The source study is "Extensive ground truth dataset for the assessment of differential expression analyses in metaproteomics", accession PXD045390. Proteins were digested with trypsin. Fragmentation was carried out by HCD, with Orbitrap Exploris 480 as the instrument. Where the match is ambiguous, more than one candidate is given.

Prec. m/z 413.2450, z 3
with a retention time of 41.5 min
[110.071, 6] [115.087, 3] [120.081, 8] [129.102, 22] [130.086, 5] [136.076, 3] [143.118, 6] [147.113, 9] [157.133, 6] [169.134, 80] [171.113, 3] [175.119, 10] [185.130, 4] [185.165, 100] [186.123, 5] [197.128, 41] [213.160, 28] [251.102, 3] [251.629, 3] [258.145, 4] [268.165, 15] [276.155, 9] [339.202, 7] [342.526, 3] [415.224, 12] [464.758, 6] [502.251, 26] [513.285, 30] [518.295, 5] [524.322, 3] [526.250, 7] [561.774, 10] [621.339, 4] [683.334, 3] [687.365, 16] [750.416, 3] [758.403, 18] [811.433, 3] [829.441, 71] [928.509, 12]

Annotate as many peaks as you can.
129.10 y1-H2O; 130.09 y1-NH3; 143.12 int(VA-CO); 147.11 y1; 169.13 int(VP-CO); 171.11 int(VA); 185.17 a2; 186.12 int(GK); 197.13 int(VP); 213.16 b2; 251.63 y4++; 258.15 y2-H2O; 268.17 int(PVA); 276.16 y2; 339.20 int(PVAA); 342.53 y10+++; 415.22 y8++; 464.76 y9++; 502.25 y4; 513.29 y10++; 524.32 int(PVAAGK); 687.37 y6; 758.40 y7; 811.43 y8-H2O; 829.44 y8; 928.51 y9

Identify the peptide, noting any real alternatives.
IVPVAAGKPEEK, 99%